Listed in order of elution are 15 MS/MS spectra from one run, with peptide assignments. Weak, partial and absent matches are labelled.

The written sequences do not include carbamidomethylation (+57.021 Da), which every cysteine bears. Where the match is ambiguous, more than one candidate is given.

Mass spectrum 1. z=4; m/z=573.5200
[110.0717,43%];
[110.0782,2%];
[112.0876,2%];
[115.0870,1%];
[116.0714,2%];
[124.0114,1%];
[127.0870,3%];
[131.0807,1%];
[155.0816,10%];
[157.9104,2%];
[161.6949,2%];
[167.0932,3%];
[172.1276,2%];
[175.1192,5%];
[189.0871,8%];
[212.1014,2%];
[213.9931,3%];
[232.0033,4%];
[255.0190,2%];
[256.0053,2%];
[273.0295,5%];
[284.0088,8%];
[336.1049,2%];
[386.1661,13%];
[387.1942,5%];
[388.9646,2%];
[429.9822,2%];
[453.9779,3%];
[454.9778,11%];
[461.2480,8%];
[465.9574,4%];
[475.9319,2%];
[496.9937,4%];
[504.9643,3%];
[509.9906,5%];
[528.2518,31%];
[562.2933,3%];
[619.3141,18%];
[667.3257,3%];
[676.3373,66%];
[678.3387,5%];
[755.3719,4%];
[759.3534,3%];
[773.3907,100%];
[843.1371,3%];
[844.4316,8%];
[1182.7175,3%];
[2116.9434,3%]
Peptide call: AQRGDHSSREQ(+0.98)GHAPGGTSQAR
Certainty: weak, 50%
Close rivals: AQRGDHSSREQGHAPGGTSQAR with an M+1 precursor - weak, 40%
Explained peaks for the first candidate: 110.0717 -> imm(H) | 112.0876 -> imm(R-NH3) | 127.0870 -> internal PG-CO | 155.0816 -> internal PG | 175.1192 -> y1 | 189.0871 -> internal TS | 212.1014 -> internal PGG | 387.1942 -> y8 2+ | 461.2480 -> y4 | 528.2518 -> b5 | 562.2933 -> y5 | 619.3141 -> y6 | 676.3373 -> y7 | 755.3719 -> y8-H2O | 773.3907 -> y8 | 844.4316 -> y9 | 2116.9434 -> b21

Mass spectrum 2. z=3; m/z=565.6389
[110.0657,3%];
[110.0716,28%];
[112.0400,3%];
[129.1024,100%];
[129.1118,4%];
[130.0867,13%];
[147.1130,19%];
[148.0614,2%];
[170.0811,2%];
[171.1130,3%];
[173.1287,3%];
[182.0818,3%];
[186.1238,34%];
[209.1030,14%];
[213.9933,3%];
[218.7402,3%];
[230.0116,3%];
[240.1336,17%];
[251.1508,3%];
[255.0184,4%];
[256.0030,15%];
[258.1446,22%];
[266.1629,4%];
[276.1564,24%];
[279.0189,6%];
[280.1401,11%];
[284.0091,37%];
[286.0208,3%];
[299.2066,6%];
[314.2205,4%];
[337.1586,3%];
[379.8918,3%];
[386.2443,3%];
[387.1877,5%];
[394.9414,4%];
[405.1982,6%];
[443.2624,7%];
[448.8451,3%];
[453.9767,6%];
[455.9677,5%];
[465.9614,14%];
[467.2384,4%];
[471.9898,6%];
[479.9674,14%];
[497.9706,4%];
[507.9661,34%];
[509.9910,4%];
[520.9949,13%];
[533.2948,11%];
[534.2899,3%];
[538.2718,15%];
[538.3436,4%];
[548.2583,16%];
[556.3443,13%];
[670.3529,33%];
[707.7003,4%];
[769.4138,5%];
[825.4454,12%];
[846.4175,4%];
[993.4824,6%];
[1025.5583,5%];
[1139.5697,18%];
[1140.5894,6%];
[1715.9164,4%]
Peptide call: IGKKEPGDTVHKEEK
Certainty: very strong, 99%
Explained peaks: 110.0716 -> imm(H) | 129.1024 -> y1-H2O | 130.0867 -> y1-NH3 | 147.1130 -> y1 | 171.1130 -> b2 | 258.1446 -> y2-H2O | 276.1564 -> y2 | 299.2066 -> b3 | 314.2205 -> internal GKK | 387.1877 -> y3-H2O | 405.1982 -> y3 | 443.2624 -> internal GKKE | 533.2948 -> y4 | 556.3443 -> b5 | 670.3529 -> y5 | 769.4138 -> y6 | 825.4454 -> b8 | 1025.5583 -> b10 | 1139.5697 -> y10

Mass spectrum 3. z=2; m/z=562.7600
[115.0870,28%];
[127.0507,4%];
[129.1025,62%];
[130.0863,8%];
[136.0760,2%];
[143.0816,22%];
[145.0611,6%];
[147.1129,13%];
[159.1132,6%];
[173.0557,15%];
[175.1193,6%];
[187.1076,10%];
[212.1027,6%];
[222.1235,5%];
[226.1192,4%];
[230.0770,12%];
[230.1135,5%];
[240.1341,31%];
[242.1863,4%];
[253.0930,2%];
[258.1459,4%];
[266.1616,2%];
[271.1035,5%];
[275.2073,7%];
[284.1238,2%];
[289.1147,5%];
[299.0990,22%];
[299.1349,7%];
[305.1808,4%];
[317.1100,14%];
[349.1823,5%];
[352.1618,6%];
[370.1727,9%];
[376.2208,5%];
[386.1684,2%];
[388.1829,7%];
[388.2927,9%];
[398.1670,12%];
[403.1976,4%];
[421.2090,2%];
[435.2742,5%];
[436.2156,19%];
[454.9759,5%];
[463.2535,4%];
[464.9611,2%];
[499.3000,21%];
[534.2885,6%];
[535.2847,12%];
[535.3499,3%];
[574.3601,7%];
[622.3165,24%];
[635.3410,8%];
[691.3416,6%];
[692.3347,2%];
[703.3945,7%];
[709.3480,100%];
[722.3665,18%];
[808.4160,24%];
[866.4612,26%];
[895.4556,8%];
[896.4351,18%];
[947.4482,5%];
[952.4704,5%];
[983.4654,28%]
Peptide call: N(+0.98)GGSVSSVSSSR
Certainty: strong, 90%
Explained peaks: 145.0611 -> a2 | 173.0557 -> b2 | 175.1193 -> y1 | 230.0770 -> b3 | 289.1147 -> a4 | 299.0990 -> b4-H2O | 317.1100 -> b4 | 349.1823 -> y3 | 398.1670 -> b5-H2O | 436.2156 -> y4 | 535.2847 -> y5 | 622.3165 -> y6 | 691.3416 -> y7-H2O | 709.3480 -> y7 | 808.4160 -> y8 | 895.4556 -> y9 | 952.4704 -> y10

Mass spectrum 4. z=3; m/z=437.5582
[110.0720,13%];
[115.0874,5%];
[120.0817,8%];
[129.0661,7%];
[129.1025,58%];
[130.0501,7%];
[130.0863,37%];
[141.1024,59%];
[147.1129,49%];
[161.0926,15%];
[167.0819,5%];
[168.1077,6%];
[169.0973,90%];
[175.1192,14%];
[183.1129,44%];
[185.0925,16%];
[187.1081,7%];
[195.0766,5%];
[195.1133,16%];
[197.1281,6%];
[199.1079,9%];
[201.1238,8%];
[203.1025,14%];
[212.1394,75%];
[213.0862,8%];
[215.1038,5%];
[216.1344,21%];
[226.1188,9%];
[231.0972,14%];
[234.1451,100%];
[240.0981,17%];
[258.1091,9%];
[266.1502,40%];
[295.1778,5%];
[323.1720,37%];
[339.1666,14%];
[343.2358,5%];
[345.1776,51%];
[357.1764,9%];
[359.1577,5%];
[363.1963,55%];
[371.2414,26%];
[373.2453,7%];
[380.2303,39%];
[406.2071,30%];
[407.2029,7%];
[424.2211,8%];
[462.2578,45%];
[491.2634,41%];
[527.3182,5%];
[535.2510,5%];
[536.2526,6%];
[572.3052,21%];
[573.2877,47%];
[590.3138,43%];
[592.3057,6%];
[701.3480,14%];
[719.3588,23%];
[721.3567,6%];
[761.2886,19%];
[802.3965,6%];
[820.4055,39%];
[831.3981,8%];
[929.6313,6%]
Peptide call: PAPPQTEQVESK
Certainty: very strong, 99%
Explained peaks: 129.1025 -> y1-H2O | 130.0863 -> y1-NH3 | 141.1024 -> a2 | 147.1129 -> y1 | 169.0973 -> b2 | 195.1133 -> internal PP | 203.1025 -> internal TE-CO | 213.0862 -> internal TE-H2O | 216.1344 -> y2-H2O | 226.1188 -> internal PQ | 231.0972 -> internal TE | 234.1451 -> y2 | 240.0981 -> internal EQ-H2O | 258.1091 -> internal EQ | 266.1502 -> b3 | 323.1720 -> internal PPQ | 339.1666 -> internal EQV-H2O | 345.1776 -> y3-H2O | 357.1764 -> internal EQV | 359.1577 -> internal QTE | 424.2211 -> internal PPQT | 462.2578 -> y4 | 491.2634 -> b5 | 572.3052 -> y5-H2O | 573.2877 -> y5-NH3 | 590.3138 -> y5 | 592.3057 -> b6 | 701.3480 -> y6-H2O | 719.3588 -> y6 | 721.3567 -> b7 | 802.3965 -> y7-H2O | 820.4055 -> y7 | 831.3981 -> b8-H2O

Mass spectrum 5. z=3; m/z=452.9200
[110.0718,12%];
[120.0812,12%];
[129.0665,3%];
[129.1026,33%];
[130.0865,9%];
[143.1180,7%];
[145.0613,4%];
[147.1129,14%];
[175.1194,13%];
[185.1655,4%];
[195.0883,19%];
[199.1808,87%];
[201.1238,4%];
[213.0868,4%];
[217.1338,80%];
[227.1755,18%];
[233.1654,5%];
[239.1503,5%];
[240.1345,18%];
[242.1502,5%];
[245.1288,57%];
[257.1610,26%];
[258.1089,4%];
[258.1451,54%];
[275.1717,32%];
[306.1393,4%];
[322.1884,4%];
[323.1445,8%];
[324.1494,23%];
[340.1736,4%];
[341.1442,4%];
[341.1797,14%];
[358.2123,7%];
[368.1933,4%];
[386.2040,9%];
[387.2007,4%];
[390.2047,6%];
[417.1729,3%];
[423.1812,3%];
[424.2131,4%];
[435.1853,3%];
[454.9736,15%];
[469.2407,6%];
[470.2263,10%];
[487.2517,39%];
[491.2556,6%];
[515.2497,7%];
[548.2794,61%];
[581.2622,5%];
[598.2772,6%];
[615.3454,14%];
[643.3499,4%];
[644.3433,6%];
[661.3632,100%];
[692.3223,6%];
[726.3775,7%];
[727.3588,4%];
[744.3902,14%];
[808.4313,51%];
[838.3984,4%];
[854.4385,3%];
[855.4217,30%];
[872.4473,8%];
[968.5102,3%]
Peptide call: LLSGLQEKPDQK with an M+1 precursor
Certainty: strong, 90%
Explained peaks: 129.1026 -> y1-H2O | 130.0865 -> y1-NH3 | 147.1129 -> y1 | 199.1808 -> a2 | 227.1755 -> b2 | 257.1610 -> y2-H2O | 258.1451 -> y2-NH3 | 275.1717 -> y2 | 341.1442 -> internal PDQ | 341.1797 -> internal KPD | 368.1933 -> internal QEK-H2O | 386.2040 -> internal QEK | 469.2407 -> y4-H2O | 470.2263 -> y4-NH3 | 487.2517 -> y4 | 615.3454 -> y5 | 726.3775 -> y6-H2O | 727.3588 -> y6-NH3 | 744.3902 -> y6 | 854.4385 -> y7-H2O | 855.4217 -> y7-NH3 | 872.4473 -> y7 | 968.5102 -> y8-NH3

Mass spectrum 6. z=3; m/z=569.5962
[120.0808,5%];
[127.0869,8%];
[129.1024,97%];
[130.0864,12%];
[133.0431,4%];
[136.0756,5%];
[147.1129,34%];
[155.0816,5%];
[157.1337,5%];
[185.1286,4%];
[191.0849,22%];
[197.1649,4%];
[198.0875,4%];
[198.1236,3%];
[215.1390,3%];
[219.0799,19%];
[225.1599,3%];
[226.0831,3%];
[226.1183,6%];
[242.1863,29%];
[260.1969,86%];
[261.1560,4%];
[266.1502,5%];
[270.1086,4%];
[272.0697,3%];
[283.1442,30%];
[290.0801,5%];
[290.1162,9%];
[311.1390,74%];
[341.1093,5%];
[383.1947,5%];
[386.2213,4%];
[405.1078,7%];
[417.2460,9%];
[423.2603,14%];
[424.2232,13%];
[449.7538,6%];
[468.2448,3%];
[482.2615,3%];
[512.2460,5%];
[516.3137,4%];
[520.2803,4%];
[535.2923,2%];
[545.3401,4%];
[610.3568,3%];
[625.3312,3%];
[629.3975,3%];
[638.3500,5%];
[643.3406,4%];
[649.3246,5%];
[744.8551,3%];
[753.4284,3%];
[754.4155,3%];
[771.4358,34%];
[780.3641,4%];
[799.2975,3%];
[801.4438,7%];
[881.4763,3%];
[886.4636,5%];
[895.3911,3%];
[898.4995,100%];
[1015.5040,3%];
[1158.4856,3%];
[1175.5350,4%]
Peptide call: M(+15.99)AALECEDPERELK
Certainty: very strong, 99%
Explained peaks: 129.1024 -> y1-H2O | 130.0864 -> y1-NH3 | 133.0431 -> imm(C(cam)) | 147.1129 -> y1 | 155.0816 -> b2-CH4SO | 191.0849 -> a2 | 219.0799 -> b2 | 226.1183 -> b3-CH4SO | 242.1863 -> y2-H2O | 260.1969 -> y2 | 290.1162 -> b3 | 386.2213 -> y6 2+ | 405.1078 -> internal CED | 468.2448 -> b5-CH4SO | 512.2460 -> internal PERE | 545.3401 -> y4 | 625.3312 -> internal PEREL | 744.8551 -> y12 2+ | 753.4284 -> y6-H2O | 754.4155 -> y6-NH3 | 771.4358 -> y6 | 780.3641 -> y13 2+ | 886.4636 -> y7 | 1015.5040 -> y8 | 1175.5350 -> y9

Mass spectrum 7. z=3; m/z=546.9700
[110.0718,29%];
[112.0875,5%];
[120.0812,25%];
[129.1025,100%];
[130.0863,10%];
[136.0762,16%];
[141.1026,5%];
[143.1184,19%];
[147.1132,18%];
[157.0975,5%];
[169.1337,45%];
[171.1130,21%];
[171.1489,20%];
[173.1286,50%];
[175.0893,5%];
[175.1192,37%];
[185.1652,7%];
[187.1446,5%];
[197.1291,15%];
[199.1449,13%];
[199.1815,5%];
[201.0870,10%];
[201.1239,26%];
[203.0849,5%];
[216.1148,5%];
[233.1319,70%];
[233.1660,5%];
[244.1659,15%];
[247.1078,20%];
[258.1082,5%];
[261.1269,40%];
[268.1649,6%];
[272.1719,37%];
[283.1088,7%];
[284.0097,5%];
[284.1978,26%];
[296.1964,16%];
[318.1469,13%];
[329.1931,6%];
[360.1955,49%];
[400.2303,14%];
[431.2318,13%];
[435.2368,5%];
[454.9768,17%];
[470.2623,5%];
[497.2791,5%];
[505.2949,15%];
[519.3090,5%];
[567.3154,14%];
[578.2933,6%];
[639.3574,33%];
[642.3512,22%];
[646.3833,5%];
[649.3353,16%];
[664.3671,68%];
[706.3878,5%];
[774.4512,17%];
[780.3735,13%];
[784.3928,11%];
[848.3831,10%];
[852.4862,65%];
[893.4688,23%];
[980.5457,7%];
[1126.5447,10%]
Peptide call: M(+15.99)LVVAEQPLHAMRK
Certainty: strong, 90%
Explained peaks: 110.0718 -> imm(H) | 112.0875 -> imm(R-NH3) | 129.1025 -> y1-H2O | 130.0863 -> y1-NH3 | 147.1132 -> y1 | 197.1291 -> b2-CH4SO | 233.1319 -> a2 | 261.1269 -> b2 | 296.1964 -> b3-CH4SO | 360.1955 -> b3 | 505.2949 -> y4 | 642.3512 -> y5 | 852.4862 -> y7 | 980.5457 -> y8

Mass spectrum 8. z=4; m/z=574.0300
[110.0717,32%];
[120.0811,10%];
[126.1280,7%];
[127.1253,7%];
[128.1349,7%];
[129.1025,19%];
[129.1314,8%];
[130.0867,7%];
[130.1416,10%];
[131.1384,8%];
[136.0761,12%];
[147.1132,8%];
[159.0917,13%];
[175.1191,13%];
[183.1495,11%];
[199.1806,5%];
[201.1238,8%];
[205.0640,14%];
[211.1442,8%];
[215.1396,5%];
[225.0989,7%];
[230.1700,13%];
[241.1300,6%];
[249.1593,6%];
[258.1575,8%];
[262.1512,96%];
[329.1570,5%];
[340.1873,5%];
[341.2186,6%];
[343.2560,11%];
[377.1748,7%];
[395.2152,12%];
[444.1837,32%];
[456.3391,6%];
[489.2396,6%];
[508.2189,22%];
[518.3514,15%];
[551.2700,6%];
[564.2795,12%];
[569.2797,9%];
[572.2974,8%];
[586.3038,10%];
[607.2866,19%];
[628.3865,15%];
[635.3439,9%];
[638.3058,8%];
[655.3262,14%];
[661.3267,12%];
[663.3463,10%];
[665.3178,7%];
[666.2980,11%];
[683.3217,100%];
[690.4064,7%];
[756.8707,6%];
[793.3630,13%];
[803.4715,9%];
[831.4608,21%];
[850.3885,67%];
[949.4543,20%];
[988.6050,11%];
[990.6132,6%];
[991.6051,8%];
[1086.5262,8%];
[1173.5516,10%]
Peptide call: TRHSSNPPLESHVGWVMDSR with an M+1 precursor
Certainty: strong, 90%
Explained peaks: 110.0717 -> imm(H) | 159.0917 -> imm(W) | 175.1191 -> y1 | 183.1495 -> internal PL-CO | 211.1442 -> internal PL | 225.0989 -> internal HS | 241.1300 -> b2-NH3 | 258.1575 -> b2 | 262.1512 -> y2 | 340.1873 -> internal PLE | 377.1748 -> y3 | 395.2152 -> b3 | 508.2189 -> y4 | 551.2700 -> b5-H2O | 564.2795 -> internal PLESH | 569.2797 -> b5 | 607.2866 -> y5 | 655.3262 -> a6 | 661.3267 -> internal PPLESH | 663.3463 -> internal PLESHV | 665.3178 -> b6-H2O | 666.2980 -> b6-NH3 | 683.3217 -> b6 | 756.8707 -> y13 2+ | 793.3630 -> y6 | 850.3885 -> y7 | 949.4543 -> y8 | 1173.5516 -> y10

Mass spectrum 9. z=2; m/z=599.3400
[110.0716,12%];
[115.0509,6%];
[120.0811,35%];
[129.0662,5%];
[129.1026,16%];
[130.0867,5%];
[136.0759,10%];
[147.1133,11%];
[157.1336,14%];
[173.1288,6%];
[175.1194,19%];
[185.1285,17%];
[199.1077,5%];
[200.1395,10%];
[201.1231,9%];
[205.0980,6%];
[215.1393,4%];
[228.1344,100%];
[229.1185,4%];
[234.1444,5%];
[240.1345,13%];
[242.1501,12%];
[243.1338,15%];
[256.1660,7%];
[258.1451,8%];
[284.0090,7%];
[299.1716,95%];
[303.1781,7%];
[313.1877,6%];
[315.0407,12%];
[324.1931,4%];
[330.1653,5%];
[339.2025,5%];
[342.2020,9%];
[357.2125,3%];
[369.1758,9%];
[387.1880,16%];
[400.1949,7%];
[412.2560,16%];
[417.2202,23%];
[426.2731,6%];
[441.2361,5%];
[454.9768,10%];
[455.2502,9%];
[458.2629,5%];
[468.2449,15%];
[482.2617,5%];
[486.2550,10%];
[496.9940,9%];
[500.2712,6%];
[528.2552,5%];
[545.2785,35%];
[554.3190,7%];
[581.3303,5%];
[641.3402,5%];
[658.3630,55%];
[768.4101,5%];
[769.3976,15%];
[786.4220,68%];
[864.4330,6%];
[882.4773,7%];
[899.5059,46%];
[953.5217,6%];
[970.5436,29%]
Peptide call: (+43.01)-ALALQLQNQR
Certainty: very strong, 99%
Explained peaks: 115.0509 -> b1 | 157.1336 -> internal LA-CO | 175.1194 -> y1 | 185.1285 -> internal LA | 200.1395 -> a2 | 228.1344 -> b2 | 242.1501 -> internal LQ | 299.1716 -> b3 | 303.1781 -> y2 | 313.1877 -> internal ALQ | 400.1949 -> y3-NH3 | 412.2560 -> b4 | 417.2202 -> y3 | 426.2731 -> internal LALQ | 528.2552 -> y4-NH3 | 545.2785 -> y4 | 641.3402 -> y5-NH3 | 658.3630 -> y5 | 769.3976 -> y6-NH3 | 786.4220 -> y6 | 882.4773 -> y7-NH3 | 899.5059 -> y7 | 953.5217 -> y8-NH3 | 970.5436 -> y8

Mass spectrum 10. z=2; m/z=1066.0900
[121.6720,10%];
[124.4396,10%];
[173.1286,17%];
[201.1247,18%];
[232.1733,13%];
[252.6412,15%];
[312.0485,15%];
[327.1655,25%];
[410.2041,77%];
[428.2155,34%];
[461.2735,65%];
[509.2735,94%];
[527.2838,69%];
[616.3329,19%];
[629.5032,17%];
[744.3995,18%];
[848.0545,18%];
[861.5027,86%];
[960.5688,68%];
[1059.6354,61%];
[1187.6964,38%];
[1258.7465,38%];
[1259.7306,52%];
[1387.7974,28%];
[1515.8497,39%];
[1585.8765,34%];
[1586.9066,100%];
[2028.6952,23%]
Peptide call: SGTVTVAQQ(+0.98)AQVVTTVVGGVTK
Certainty: moderate, 75%
Close rivals: SGTVTVAQQAQ(+0.98)VVTTVVGGVTK - very weak, 10%
The peaks do not settle the modification site.
Explained peaks for the first candidate: 173.1286 -> internal TV-CO | 201.1247 -> internal TV | 327.1655 -> b4-H2O | 428.2155 -> b5-H2O | 461.2735 -> y5 | 527.2838 -> b6-H2O | 616.3329 -> b7 | 744.3995 -> b8 | 861.5027 -> y9 | 960.5688 -> y10 | 1059.6354 -> y11 | 1187.6964 -> y12 | 1258.7465 -> y13 | 1387.7974 -> y14 | 1515.8497 -> y15

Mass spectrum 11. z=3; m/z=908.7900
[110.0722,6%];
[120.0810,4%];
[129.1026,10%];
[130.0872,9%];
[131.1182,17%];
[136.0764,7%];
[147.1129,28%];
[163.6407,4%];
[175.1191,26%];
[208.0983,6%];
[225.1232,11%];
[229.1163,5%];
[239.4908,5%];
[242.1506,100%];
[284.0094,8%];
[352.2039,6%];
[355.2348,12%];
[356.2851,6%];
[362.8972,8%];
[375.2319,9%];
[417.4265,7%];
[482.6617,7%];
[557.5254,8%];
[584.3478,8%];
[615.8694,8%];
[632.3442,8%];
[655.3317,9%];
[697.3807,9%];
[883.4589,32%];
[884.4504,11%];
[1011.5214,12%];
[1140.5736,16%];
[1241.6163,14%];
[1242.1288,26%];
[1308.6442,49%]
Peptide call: IQLQSCSKLEDLPAEQWNHATVR with an M+1 precursor
Certainty: strong, 90%
Explained peaks: 110.0722 -> imm(H) | 175.1191 -> y1 | 225.1232 -> b2-NH3 | 242.1506 -> b2 | 355.2348 -> b3 | 375.2319 -> y3 | 697.3807 -> y6 | 883.4589 -> y7 | 1011.5214 -> y8 | 1140.5736 -> y9 | 1241.6163 -> y21 2+ | 1242.1288 -> y21 2+ isotope | 1308.6442 -> y11

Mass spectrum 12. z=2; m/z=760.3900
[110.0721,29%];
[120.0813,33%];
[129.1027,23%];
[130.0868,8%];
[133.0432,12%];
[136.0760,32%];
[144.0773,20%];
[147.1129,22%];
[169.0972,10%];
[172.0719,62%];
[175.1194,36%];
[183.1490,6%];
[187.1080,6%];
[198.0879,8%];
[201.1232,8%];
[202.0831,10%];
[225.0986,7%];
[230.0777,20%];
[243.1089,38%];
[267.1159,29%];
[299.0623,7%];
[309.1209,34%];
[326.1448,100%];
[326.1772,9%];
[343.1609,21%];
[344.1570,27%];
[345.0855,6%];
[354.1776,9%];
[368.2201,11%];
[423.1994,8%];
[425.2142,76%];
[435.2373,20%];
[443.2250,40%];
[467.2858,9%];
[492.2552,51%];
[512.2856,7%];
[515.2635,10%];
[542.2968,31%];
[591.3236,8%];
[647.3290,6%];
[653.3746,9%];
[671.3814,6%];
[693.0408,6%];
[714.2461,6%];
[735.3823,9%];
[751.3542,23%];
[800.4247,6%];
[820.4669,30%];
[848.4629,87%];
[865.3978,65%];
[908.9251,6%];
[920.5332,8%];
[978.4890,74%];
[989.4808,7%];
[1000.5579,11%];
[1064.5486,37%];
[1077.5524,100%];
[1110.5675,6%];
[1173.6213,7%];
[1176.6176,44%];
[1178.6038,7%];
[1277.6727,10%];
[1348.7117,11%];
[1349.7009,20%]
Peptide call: (+43.01)-QATVVLNCVGPYR
Certainty: very strong, 99%
Explained peaks: 133.0432 -> imm(C(cam)) | 136.0760 -> imm(Y) | 144.0773 -> a1 | 172.0719 -> b1 | 175.1194 -> y1 | 201.1232 -> internal TV | 225.0986 -> b2-H2O | 243.1089 -> b2 | 326.1448 -> b3-H2O | 344.1570 -> b3 | 425.2142 -> b4-H2O | 435.2373 -> y3 | 443.2250 -> b4 | 492.2552 -> y4 | 542.2968 -> b5 | 591.3236 -> y5 | 751.3542 -> y6 | 865.3978 -> y7 | 978.4890 -> y8 | 1077.5524 -> y9 | 1176.6176 -> y10 | 1277.6727 -> y11 | 1348.7117 -> y12

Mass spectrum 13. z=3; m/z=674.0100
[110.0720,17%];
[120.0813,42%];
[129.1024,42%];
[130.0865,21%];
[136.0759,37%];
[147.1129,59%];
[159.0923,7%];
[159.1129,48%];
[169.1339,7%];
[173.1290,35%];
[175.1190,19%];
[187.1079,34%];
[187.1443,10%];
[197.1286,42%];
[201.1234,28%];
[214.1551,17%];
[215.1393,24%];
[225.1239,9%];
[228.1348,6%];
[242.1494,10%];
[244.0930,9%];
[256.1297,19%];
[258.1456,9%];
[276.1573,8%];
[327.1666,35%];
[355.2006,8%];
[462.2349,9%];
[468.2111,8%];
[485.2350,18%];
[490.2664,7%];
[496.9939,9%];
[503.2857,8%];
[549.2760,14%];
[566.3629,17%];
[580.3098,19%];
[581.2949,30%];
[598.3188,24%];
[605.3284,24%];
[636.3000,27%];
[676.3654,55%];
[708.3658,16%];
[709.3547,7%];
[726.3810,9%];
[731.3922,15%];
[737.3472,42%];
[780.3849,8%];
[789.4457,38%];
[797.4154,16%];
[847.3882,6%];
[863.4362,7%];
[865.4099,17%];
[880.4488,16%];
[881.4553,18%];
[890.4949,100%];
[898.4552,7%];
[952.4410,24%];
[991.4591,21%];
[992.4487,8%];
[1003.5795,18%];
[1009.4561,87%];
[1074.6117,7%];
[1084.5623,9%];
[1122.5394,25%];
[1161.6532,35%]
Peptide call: QIENLQATLGSQTSSWEK
Certainty: strong, 90%
Explained peaks: 129.1024 -> y1-H2O | 130.0865 -> y1-NH3 | 147.1129 -> y1 | 159.0923 -> imm(W) | 187.1443 -> internal TL-CO | 197.1286 -> internal TL-H2O | 214.1551 -> a2 | 215.1393 -> internal TL | 225.1239 -> b2-NH3 | 228.1348 -> internal NL | 242.1494 -> b2 | 244.0930 -> internal EN | 258.1456 -> y2-H2O | 276.1573 -> y2 | 462.2349 -> y3 | 468.2111 -> b4-NH3 | 485.2350 -> b4 | 549.2760 -> y4 | 580.3098 -> b5-H2O | 581.2949 -> b5-NH3 | 598.3188 -> b5 | 636.3000 -> y5 | 708.3658 -> b6-H2O | 709.3547 -> b6-NH3 | 726.3810 -> b6 | 737.3472 -> y6 | 780.3849 -> b7-NH3 | 797.4154 -> b7 | 847.3882 -> y7-H2O | 865.4099 -> y7 | 880.4488 -> b8-H2O | 881.4553 -> b8-H2O isotope | 898.4552 -> b8 | 952.4410 -> y8 | 991.4591 -> y9-H2O | 992.4487 -> y9-NH3 | 1009.4561 -> y9 | 1122.5394 -> y10

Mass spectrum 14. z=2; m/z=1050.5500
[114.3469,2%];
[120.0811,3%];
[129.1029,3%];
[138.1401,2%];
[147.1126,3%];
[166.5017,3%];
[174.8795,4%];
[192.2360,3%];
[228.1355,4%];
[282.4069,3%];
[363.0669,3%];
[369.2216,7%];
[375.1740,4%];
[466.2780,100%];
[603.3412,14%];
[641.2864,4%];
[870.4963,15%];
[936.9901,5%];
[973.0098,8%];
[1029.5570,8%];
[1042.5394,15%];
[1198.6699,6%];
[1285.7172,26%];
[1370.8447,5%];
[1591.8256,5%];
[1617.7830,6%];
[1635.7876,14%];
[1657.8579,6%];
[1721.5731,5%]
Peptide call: (+43.01)-LASQGDSISSQLGPIHPPPR
Certainty: strong, 90%
Explained peaks: 129.1029 -> a1 | 228.1355 -> b2 | 369.2216 -> y3 | 466.2780 -> y4 | 603.3412 -> y5 | 870.4963 -> y8 | 936.9901 -> y18 2+ | 1198.6699 -> y11 | 1285.7172 -> y12 | 1617.7830 -> b16-NH3 | 1657.8579 -> y16

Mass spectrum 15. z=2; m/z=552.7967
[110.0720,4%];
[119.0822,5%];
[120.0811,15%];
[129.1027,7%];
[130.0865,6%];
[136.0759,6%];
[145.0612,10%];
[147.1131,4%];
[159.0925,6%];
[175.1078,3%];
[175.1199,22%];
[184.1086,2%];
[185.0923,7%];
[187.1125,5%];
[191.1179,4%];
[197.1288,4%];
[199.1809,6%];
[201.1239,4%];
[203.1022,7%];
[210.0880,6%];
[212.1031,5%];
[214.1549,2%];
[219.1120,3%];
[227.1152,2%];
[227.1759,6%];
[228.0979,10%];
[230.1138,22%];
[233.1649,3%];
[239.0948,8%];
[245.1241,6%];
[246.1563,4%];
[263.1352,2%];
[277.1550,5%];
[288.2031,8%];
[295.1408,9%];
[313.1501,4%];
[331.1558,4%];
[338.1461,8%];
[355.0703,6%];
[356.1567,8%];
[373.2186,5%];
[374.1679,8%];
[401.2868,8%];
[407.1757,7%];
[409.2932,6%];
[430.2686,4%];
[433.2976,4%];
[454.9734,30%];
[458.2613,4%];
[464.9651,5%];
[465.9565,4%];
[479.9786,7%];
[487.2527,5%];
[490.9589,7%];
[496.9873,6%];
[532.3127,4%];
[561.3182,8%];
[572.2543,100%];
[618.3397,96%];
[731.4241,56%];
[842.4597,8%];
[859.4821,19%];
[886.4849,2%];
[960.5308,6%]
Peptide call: (+43.01)-TTQIGCLLR
Certainty: very strong, 99%
Explained peaks: 145.0612 -> b1 | 175.1199 -> y1 | 199.1809 -> internal LL-CO | 212.1031 -> internal TQ-H2O | 227.1759 -> internal LL | 228.0979 -> b2-H2O | 230.1138 -> internal TQ | 288.2031 -> y2 | 356.1567 -> b3-H2O | 374.1679 -> b3 | 401.2868 -> y3 | 487.2527 -> b4 | 561.3182 -> y4 | 618.3397 -> y5 | 731.4241 -> y6 | 842.4597 -> y7-NH3 | 859.4821 -> y7 | 960.5308 -> y8

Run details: The sample derives from Homo sapiens. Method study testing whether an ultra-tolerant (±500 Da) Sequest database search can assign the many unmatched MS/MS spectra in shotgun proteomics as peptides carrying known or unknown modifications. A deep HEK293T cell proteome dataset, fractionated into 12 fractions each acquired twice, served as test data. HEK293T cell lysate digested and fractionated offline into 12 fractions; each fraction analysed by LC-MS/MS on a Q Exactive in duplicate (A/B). Experimental condition: strain: HEK293T; material: cells; method: Q Exactive, data-dependent MS/MS. The digestion used trypsin. Fragmentation was carried out by HCD.